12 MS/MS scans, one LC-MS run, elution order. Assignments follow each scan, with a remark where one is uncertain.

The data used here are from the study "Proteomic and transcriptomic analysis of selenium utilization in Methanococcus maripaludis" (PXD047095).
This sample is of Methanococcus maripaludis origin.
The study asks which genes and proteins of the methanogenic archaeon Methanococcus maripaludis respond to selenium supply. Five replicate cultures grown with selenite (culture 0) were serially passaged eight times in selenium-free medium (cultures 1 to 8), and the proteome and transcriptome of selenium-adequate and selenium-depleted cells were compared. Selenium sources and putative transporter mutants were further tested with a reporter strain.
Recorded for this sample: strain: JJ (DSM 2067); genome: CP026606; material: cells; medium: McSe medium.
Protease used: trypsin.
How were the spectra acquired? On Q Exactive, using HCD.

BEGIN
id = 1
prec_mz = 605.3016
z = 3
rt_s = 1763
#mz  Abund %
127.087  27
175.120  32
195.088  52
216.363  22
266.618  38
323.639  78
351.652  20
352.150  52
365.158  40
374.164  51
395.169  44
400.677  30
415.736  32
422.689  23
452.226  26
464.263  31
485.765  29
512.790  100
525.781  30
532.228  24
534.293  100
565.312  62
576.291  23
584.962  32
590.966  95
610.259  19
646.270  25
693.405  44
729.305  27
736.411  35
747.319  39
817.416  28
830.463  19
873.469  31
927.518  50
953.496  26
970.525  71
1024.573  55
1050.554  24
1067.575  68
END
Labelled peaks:
- 175.12: y1+
- 195.09: b2+
- 266.62: b5++
- 323.64: b6++
- 365.16: b7-H2O++
- 374.16: b7++
- 395.17: b4+
- 422.69: b8++
- 452.23: y3+
- 485.77: y7++
- 525.78: y8-NH3++
- 532.23: b5+
- 534.29: y8++
- 565.31: y4+
- 646.27: b6+
- 729.31: b7-H2O+
- 736.41: y5+
- 747.32: b7+
- 873.47: y6+
- 953.50: y7-NH3+
- 970.53: y7+
- 1050.55: y8-NH3+
- 1067.58: y8+
What it could be:
#1 HGAEHNTPPHK[+43.0058]INYR (confidence 0.85)
Modifications: carbamylation on K11 | Explained intensity: 59% | Precursor neutral mass: 1812.883 Da

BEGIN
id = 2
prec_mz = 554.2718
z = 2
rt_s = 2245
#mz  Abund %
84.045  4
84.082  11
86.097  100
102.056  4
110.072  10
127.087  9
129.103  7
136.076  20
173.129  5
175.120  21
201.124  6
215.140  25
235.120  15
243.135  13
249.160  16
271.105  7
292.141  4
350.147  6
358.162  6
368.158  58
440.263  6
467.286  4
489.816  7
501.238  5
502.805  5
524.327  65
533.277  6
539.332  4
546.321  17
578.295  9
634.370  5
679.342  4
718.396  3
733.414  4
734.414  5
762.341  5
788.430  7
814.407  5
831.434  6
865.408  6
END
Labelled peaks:
- 84.05: immonium E-H2O
- 86.10: immonium L/I
- 102.06: immonium E
- 110.07: immonium H
- 215.14: a2+
- 235.12: internal PH
- 243.14: b2+
- 271.11: y2+
- 350.15: y3-H2O+
- 358.16: b3+
- 368.16: y3+
- 578.30: y5+
- 679.34: y6+
- 865.41: y8+
What it could be:
#1 IEDATPIPHD (confidence 0.99)
Modifications: none | Explained intensity: 51% | Precursor neutral mass: 1106.529 Da

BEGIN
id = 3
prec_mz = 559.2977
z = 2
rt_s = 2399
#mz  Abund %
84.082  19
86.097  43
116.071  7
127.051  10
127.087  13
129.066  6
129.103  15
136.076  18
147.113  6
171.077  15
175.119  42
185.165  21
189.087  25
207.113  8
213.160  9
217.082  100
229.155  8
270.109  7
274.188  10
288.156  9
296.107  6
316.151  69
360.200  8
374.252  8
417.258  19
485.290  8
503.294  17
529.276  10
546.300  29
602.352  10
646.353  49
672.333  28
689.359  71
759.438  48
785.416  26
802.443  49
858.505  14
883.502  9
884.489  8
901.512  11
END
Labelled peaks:
- 84.08: immonium K-NH3
- 86.10: immonium L/I
- 175.12: y1+
- 185.17: internal VL-CO
- 189.09: a2+
- 213.16: internal VL
- 217.08: b2+
- 288.16: a3+
- 316.15: b3+
- 374.25: y3+
- 503.29: y4+
- 672.33: y5-NH3+
- 689.36: y5+
- 785.42: y6-NH3+
- 802.44: y6+
- 883.50: y7-H2O+
- 884.49: y7-NH3+
- 901.51: y7+
What it could be:
#1 TDVLE[+57.0215]EAKR (confidence 0.75)
Precursor neutral mass: 1116.581 Da

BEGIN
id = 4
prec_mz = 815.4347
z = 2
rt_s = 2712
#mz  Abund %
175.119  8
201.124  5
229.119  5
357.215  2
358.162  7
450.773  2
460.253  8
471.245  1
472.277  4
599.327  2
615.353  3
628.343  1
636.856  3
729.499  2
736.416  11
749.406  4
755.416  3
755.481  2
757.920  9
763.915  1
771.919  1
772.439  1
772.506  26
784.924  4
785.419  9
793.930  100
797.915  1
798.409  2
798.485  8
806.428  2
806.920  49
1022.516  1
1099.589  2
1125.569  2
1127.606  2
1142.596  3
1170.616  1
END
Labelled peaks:
- 175.12: y1+
- 201.12: a2+
- 229.12: b2+
- 358.16: b3+
- 460.25: y4+
- 471.25: b4+
- 472.28: y8++
- 599.33: y5-NH3+
- 628.34: y11-NH3++
- 636.86: y11++
- 749.41: y13-NH3++
- 755.42: y7-NH3+
- 757.92: y13++
- 772.44: y7+
- 806.43: prec-H2O++
- 806.92: prec-NH3++
- 1142.60: y10-NH3+
- 1170.62: b10+
What it could be:
#1 DIEISEK[+43.0058]GVRPSTR (confidence 0.85)
Modifications: carbamylation on K7 | Explained intensity: 39% | Precursor neutral mass: 1628.855 Da

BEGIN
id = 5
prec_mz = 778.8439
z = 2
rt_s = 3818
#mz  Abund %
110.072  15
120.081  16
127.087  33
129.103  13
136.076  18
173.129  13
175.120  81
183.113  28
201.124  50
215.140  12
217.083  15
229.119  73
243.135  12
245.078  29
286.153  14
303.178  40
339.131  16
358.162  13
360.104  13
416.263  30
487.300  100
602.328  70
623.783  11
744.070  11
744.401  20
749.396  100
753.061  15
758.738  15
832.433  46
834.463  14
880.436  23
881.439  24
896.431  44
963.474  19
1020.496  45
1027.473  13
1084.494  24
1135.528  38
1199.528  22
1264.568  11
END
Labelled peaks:
- 120.08: immonium F
- 175.12: y1+
- 201.12: a2+
- 217.08: internal DE-CO
- 229.12: b2+
- 245.08: internal DE
- 286.15: y2-NH3+
- 303.18: y2+
- 358.16: b3+
- 360.10: internal DEN[+0.9840]
- 416.26: y3+
- 487.30: y4+
- 602.33: y5+
- 749.40: y6+
- 880.44: y7+
- 881.44: y7+ iso1
- 963.47: y8-CH4SO+
- 1020.50: y9-CH4SO+
- 1027.47: y8+
- 1084.49: y9+
- 1135.53: y10-CH4SO+
- 1199.53: y10+
- 1264.57: y11-CH4SO+
What it could be:
#1 LDEN[+0.9840]GM[+15.9949]MFDALQR (confidence 0.50)
#2 LDEN[+0.9840]GMM[+15.9949]FDALQR (confidence 0.45)
Precursor neutral mass: 1555.673 Da

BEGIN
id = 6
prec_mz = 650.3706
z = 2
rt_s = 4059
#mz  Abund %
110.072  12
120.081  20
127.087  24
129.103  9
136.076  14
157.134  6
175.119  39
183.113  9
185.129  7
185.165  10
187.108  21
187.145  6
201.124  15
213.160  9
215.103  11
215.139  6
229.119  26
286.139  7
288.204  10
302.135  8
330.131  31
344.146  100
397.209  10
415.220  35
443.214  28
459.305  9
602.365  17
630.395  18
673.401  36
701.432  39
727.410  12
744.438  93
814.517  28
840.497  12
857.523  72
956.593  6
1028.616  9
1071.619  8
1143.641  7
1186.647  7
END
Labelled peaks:
- 157.13: internal IA-CO
- 175.12: y1+
- 185.13: internal IA
- 185.17: internal VI-CO
- 187.11: internal DV-CO
- 201.12: a2+
- 213.16: internal VI
- 215.10: internal DV
- 229.12: b2+
- 288.20: y2+
- 330.13: internal DDV
- 344.15: b3+
- 415.22: a4+
- 443.21: b4+
- 602.37: y4+
- 673.40: y5+
- 727.41: y6-NH3+
- 744.44: y6+
- 840.50: y7-NH3+
- 857.52: y7+
- 956.59: y8+
- 1071.62: y9+
- 1186.65: y10+
What it could be:
#1 IDDVIAAE[+57.0215]KLR (confidence 0.40)
#2 IDDVIAAEK[+57.0215]LR (confidence 0.35)
Precursor neutral mass: 1298.727 Da

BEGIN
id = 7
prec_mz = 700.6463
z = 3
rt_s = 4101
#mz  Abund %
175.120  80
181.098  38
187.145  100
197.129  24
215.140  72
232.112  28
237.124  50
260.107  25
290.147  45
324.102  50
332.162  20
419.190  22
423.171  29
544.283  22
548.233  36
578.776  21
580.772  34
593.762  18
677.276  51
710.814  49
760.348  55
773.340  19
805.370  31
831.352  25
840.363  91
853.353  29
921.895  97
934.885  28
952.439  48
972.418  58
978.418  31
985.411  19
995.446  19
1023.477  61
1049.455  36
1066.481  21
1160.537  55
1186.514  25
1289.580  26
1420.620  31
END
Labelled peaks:
- 175.12: y1+
- 187.15: a2+
- 197.13: b2-H2O+
- 215.14: b2+
- 290.15: y2+
- 419.19: y3+
- 423.17: internal YC[+57.0215]V
- 593.76: y9-NH3++
- 773.34: y12-NH3++
- 831.35: y6-NH3+
- 853.35: y13-NH3++
- 934.89: y14-NH3++
- 978.42: y7-NH3+
- 985.41: y15-NH3++
- 995.45: y7+
- 1049.46: y8-NH3+
- 1066.48: y8+
- 1186.51: y9-NH3+
What it could be:
#1 ITYC[+57.0215]VMEHAFKE[+57.0215]DEDR (confidence 0.15)
#2 ITYC[+57.0215]VMEHAFK[+57.0215]EDEDR (confidence 0.15)
#3 ITYC[+57.0215]VMEHAFKED[+57.0215]EDR (confidence 0.05)
Precursor neutral mass: 2098.917 Da

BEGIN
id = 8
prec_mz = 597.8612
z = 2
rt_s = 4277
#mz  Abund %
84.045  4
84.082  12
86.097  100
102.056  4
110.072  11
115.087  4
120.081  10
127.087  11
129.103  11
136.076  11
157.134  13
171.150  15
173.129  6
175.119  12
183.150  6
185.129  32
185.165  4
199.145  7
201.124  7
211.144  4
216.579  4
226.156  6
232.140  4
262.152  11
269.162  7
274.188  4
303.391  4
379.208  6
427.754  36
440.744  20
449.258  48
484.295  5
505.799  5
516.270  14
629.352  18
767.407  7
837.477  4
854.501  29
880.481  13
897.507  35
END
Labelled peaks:
- 86.10: immonium L/I
- 110.07: immonium H
- 120.08: immonium F
- 157.13: a2+
- 175.12: y1+
- 183.15: internal IP-CO
- 185.13: b2+
- 211.14: internal IP
- 232.14: y2+
- 269.16: internal PK[+43.0058]
- 379.21: y3+
- 440.74: y7-NH3++
- 449.26: y7++
- 505.80: y8++
- 516.27: y4+
- 629.35: y5+
- 880.48: y7-NH3+
- 897.51: y7+
What it could be:
#1 LAIPK[+43.0058]IHFGR (confidence 0.90)
Modifications: carbamylation on K5 | Explained intensity: 64% | Precursor neutral mass: 1193.708 Da

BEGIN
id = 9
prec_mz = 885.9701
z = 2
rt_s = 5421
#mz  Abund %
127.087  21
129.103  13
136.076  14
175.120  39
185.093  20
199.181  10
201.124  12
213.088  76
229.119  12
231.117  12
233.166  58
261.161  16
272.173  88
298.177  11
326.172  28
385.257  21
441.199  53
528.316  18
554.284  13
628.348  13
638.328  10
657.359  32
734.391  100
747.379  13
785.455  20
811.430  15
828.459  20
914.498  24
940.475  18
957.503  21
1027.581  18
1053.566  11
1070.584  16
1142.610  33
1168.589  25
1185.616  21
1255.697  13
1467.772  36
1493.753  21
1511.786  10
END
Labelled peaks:
- 175.12: y1+
- 233.17: a2+
- 261.16: b2+
- 272.17: y2+
- 326.17: internal LPD
- 385.26: y3+
- 441.20: internal PDID
- 554.28: internal PDIDL
- 747.38: y12-NH3++
- 811.43: y6-NH3+
- 828.46: y6+
- 940.48: y7-NH3+
- 957.50: y7+
- 1053.57: y8-NH3+
- 1070.58: y8+
- 1168.59: y9-NH3+
- 1185.62: y9+
- 1493.75: y12-NH3+
What it could be:
#1 FLPDIDLEK[+57.0215]EEIPR (confidence 0.40)
#2 FLPDIDLEKEE[+57.0215]IPR (confidence 0.15)
#3 FLPDIDLEKE[+57.0215]EIPR (confidence 0.15)
Precursor neutral mass: 1769.926 Da

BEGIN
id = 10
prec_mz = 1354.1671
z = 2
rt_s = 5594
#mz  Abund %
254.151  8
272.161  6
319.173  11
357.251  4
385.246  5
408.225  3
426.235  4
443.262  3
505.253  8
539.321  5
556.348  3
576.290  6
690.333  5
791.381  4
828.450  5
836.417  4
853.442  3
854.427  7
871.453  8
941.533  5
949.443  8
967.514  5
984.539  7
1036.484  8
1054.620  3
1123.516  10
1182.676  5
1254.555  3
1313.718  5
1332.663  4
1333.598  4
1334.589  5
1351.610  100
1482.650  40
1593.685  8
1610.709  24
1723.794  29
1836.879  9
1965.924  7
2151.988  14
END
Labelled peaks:
- 254.15: b3-H2O+
- 272.16: b3+
- 319.17: y3+
- 357.25: a4+
- 385.25: b4+
- 505.25: y4+
- 576.29: y5+
- 690.33: y6+
- 791.38: y7+
- 853.44: b8-H2O+
- 854.43: b8-NH3+
- 871.45: b8+
- 949.44: y9+
- 967.51: b9-NH3+
- 984.54: b9+
- 1036.48: y10+
- 1123.52: y11+
- 1254.56: y12+
- 1333.60: y13-H2O+
- 1334.59: y13-NH3+
- 1351.61: y13+
- 1482.65: y14+
- 1593.69: y15-NH3+
- 1610.71: y15+
- 1723.79: y16+
- 1836.88: y17+
- 1965.92: y18+
What it could be:
#1 LSALK[+57.0215]GDEILQMPMSSGTTNAWGSR (confidence 0.45)
#2 LSALKGD[+57.0215]EILQMPMSSGTTNAWGSR (confidence 0.25)
#3 LSALKGDE[+57.0215]ILQMPMSSGTTNAWGSR (confidence 0.05)
Precursor neutral mass: 2706.320 Da

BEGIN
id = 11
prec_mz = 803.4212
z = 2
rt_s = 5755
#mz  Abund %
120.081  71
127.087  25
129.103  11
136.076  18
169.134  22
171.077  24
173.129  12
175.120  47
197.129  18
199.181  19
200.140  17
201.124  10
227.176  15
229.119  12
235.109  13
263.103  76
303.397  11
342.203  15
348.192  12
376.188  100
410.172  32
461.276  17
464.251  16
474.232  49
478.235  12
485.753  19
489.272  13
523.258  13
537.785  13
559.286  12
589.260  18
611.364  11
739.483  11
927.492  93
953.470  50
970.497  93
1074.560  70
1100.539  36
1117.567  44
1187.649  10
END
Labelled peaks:
- 120.08: immonium F
- 175.12: y1+
- 199.18: internal LI-CO
- 201.12: internal DL-CO
- 227.18: internal LI
- 229.12: internal DL
- 235.11: a2+
- 263.10: b2+
- 342.20: internal DLI
- 348.19: a3+
- 376.19: b3+
- 461.28: a4+
- 474.23: y4+
- 485.75: y8++
- 489.27: b4+
- 559.29: y9++
- 589.26: y5+
- 953.47: y8-NH3+
- 970.50: y8+
- 1100.54: y9-NH3+
- 1117.57: y9+
What it could be:
#1 FDLIFPLK[+43.0058]DSPDR (confidence 0.85)
Modifications: carbamylation on K8 | Explained intensity: 63% | Precursor neutral mass: 1604.828 Da

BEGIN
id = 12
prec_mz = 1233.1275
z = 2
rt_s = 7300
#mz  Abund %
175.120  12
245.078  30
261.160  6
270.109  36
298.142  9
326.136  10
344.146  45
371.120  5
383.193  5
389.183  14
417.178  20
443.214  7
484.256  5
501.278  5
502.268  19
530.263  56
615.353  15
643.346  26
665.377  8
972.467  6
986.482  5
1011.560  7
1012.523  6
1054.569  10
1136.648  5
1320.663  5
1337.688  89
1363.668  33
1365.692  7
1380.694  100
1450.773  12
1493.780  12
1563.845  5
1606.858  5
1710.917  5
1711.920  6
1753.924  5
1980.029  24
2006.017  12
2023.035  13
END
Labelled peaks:
- 175.12: y1+
- 245.08: b2+
- 261.16: internal FL
- 270.11: internal PGD
- 326.14: b3-H2O+
- 344.15: b3+
- 417.18: internal PGDF
- 443.21: b4+
- 501.28: y4-NH3+
- 530.26: internal PGDFL
- 643.35: internal PGDFLI
- 665.38: y5+
- 972.47: b9+
- 1054.57: y8+
- 1363.67: y11-NH3+
- 1380.69: y11+
- 1493.78: y12+
- 1606.86: y13+
- 1753.92: y14+
- 2006.02: y17-NH3+
- 2023.04: y17+
What it could be:
#1 EDVVPGDFLIPNDFLEFTK[+43.0058]AR (confidence 0.85)
Modifications: carbamylation on K19 | Explained intensity: 65% | Precursor neutral mass: 2464.240 Da